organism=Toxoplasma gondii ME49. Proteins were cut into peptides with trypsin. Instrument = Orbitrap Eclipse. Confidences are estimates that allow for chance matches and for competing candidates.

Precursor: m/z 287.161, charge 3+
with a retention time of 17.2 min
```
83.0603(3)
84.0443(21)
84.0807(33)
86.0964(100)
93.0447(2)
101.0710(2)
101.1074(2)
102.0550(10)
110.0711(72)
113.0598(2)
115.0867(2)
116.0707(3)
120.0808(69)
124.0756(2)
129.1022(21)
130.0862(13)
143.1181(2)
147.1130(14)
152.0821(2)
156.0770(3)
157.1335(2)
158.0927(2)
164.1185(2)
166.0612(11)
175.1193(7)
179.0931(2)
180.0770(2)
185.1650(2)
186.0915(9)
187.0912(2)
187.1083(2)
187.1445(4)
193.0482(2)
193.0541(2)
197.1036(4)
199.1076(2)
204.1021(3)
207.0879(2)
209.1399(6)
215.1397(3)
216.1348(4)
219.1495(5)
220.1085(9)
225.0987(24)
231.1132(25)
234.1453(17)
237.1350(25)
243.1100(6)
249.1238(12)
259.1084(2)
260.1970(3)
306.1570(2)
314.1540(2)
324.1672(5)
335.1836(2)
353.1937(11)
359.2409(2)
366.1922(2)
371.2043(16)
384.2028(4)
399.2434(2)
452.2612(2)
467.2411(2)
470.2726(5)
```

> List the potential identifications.
IEFVHSK [0.99]

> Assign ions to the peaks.
84.0443: Imm-E-H2O, 84.0807: Imm-K-NH3, 86.0964: Imm-L/I, 101.1074: Imm-K, 102.0550: Imm-E, 110.0711: Imm-H, 120.0808: Imm-F, 129.1022: y1-H2O, 130.0862: y1-NH3, 147.1130: y1, 197.1036: int(HS-CO), 207.0879: int(HS-H2O), 209.1399: int(VH-CO), 215.1397: a2, 216.1348: y2-H2O, 225.0987: int(HS), 234.1453: y2, 237.1350: int(VH), 306.1570: int(VHS-H2O), 324.1672: int(VHS), 353.1937: y3-H2O, 371.2043: y3, 384.2028: int(FVH), 452.2612: y4-H2O, 470.2726: y4